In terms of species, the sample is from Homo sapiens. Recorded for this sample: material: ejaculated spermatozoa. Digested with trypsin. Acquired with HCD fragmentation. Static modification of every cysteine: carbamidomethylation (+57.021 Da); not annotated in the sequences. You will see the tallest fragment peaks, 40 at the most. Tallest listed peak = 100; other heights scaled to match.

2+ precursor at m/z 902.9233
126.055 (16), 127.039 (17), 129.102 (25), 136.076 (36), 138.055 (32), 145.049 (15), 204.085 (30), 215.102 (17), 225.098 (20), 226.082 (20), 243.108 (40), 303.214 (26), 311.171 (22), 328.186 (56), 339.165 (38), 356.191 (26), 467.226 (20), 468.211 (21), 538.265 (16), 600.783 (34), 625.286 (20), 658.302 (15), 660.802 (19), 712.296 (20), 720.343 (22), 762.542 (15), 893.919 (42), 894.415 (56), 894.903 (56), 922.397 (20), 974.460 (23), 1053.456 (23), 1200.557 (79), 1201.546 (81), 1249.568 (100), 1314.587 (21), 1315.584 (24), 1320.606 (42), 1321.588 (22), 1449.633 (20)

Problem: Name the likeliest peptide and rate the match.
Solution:
1. QNLEAPVMSDRECQK: confident

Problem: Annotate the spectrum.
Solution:
  720.343 y5
  922.397 y7 +SD
  1053.456 y8 +M
  1249.568 y10 +PV
  625.286 y10^2
  1320.606 y11 +A
  660.802 y11^2
  1449.633 y12 +E
  243.108 b2 +QN
  356.191 b3 +L
  129.102 y1-H2O
  225.098 b2-H2O
  226.082 b2-NH3
  339.165 b3-NH3
  467.226 b4-H2O
  468.211 b4-NH3
  538.265 b5-H2O
  893.919 precursor-H2O^2
  894.415 precursor-NH3^2

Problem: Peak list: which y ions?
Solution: y5, y7, y8, y10, y11 and y12.